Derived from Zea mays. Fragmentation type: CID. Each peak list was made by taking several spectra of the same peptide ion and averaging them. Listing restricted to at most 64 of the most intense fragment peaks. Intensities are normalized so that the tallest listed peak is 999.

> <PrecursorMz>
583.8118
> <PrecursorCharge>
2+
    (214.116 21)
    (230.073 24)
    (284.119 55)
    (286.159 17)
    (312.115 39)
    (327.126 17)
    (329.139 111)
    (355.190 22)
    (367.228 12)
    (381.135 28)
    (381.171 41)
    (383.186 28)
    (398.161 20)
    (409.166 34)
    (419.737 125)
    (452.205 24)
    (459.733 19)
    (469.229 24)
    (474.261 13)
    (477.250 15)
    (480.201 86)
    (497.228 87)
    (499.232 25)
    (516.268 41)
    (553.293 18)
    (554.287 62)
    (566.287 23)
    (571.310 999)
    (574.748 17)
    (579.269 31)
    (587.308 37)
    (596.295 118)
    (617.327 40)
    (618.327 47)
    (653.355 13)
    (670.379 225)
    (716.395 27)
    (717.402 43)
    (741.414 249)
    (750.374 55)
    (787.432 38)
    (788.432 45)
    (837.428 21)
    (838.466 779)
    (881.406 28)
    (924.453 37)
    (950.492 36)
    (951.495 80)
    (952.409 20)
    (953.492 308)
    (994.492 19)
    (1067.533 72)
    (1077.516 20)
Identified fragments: 474.261 y4; 571.310 y5; 286.159 y5++; 670.379 y6; 741.414 y7; 838.466 y8; 419.737 y8++; 953.492 y9; 477.250 y9++; 1067.533 y10; 214.116 b2; 329.139 b3; 497.228 b5; 596.295 b6; 554.287 y5-NH3; 653.355 y6-NH3; 312.115 b3-NH3; 409.166 b4-NH3; 480.201 b5-NH3; 579.269 b6-NH3; 469.229 a5; 230.073 internal-ND; 284.119 internal-DPA; 327.126 internal-NDP; 383.186 internal-DPAV; 398.161 internal-NDPA
Proposed peptide: VNDPAVPLADR
Assignment confidence: 99%
Next best: none close
Backbone bonds with an ion: 7 of 10